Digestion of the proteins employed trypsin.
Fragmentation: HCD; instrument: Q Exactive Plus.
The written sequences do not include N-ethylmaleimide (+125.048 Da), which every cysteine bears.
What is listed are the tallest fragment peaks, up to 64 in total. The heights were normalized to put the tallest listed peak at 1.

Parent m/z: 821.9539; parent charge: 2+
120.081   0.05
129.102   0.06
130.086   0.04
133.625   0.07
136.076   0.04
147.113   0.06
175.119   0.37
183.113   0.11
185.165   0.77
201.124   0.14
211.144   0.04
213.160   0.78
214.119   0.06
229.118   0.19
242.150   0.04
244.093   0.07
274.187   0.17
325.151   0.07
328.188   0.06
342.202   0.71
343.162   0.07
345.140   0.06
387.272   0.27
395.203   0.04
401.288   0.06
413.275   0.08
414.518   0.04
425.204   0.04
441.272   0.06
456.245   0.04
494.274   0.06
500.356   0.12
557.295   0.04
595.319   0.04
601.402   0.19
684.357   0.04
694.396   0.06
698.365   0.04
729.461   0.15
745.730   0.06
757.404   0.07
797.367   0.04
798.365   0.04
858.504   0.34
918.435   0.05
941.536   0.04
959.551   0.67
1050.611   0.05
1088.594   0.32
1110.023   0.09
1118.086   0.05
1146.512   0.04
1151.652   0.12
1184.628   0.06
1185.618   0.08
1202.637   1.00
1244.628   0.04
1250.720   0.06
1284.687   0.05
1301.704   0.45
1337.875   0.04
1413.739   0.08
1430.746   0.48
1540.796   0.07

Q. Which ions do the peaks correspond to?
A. 175.12 is y1+; 274.19 is y2+; 387.27 is y3+; 500.36 is y4+; 601.40 is y5+; 729.46 is y6+; 858.50 is y7+; 959.55 is y8+; 1088.59 is y9+; 1202.64 is y10+; 1301.70 is y11+; 1430.75 is y12+; 213.16 is b2+; 342.20 is b3+; 441.27 is b4+; 684.36 is b6+; 941.54 is y8-H2O+; 1184.63 is y10-H2O+; 1185.62 is y10-NH3+; 1284.69 is y11-NH3+; 185.17 is a2+; 413.28 is a4+; 201.12 is VE-CO internal; 214.12 is VN internal; 229.12 is VE internal; 244.09 is NE internal; 325.15 is EVN-H2O internal; 328.19 is VEV internal; 343.16 is EVN internal; 345.14 is NET internal

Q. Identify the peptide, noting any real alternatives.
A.
1) IVEVNETEQTLLVR (prob. 0.99)

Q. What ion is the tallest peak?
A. m/z 1202.637 is identified as y10+, representing the last 10 residues (NETEQTLLVR), charge 1+.

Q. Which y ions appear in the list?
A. y1, y2, y3, y4, y5, y6, y7, y8, y9, y10, y11 and y12.

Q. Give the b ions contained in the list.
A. b2, b3, b4 and b6.

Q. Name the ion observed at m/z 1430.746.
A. It is y12+ at m/z 1430.746: the last 12 residues (EVNETEQTLLVR), charge 1+.